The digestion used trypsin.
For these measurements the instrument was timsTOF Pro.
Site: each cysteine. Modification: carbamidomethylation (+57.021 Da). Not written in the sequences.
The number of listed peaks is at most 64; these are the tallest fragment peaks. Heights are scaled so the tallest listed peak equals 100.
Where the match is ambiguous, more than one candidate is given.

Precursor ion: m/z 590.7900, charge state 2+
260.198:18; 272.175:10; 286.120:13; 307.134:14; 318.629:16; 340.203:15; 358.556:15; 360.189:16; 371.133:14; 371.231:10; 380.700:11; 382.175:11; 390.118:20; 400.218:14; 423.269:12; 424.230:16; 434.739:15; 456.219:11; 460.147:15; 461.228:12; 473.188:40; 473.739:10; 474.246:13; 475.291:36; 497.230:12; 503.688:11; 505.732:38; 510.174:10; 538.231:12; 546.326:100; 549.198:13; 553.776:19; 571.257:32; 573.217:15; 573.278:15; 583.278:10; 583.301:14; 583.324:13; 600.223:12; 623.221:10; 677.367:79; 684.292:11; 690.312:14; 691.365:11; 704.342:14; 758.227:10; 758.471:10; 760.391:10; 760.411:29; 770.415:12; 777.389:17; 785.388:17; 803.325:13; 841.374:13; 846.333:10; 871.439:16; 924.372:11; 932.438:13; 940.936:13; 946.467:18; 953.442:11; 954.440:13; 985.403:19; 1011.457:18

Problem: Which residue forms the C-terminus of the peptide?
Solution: Lysine, written K.

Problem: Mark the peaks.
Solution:
260.20	y2
475.29	y4
546.33	y5
677.37	y6
953.44	y8
505.73	y9++
371.23	y3-NH3
946.47	y9-CH4SO
473.74	y9-CH4SO++
497.23	y9-NH3++
553.78	y10-NH3++
571.26	b6-CH4SO
400.22	int ASQL
954.44	y8 isotope

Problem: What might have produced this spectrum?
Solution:
- GLGEM(+15.99)MASQLK, probability 0.98

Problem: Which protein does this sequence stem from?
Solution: DNA topoisomerase 4 subunit B (parE, O54479), residues 630 to 640.

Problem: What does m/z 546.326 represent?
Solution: Ion y5 is the peak at m/z 546.326: the last 5 residues (ASQLK), charge 1+.

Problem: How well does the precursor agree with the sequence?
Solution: The error is +2.3 ppm, given a calculated m/z of 590.7887.